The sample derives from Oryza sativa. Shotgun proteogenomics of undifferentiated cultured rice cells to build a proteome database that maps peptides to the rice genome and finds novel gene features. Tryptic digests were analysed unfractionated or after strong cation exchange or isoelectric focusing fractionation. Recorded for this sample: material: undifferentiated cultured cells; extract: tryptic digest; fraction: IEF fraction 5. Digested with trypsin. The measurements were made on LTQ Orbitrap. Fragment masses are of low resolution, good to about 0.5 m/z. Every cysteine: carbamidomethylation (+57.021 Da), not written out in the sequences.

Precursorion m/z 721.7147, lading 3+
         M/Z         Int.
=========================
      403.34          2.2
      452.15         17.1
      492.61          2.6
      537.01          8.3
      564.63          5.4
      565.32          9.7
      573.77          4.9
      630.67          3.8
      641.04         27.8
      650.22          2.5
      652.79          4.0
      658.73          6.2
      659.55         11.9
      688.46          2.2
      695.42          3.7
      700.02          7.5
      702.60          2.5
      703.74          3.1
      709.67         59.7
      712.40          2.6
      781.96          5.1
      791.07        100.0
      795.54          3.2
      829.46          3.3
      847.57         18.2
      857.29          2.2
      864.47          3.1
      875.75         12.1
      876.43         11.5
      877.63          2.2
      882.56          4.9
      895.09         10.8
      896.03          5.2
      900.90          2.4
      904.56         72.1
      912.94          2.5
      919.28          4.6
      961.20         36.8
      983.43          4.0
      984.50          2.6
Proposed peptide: ELLGGLYTGINTQHITMSSK
Match confidence: 0.90
Precursor mass error: +8.4 ppm
Intensity explained: 72%
Bonds covered: 7 of 19
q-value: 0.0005
Measured neutral mass: 2162.122 Da
Order taken from the database: E1-L2, L3-G4, G5-L6, T8-G9, N11-T16, M17-K20
Assigned peaks: 452.15 y4 | 573.77 y10 2+ | 630.67 y11 2+ | 641.04 y18 3+ | 709.67 y13 2+ | 791.07 y14 2+ | 829.46 b8-H2O | 847.57 b8 or y15 2+ | 875.75 y16 2+ | 904.56 b9 or y17 2+ | 961.20 y18 2+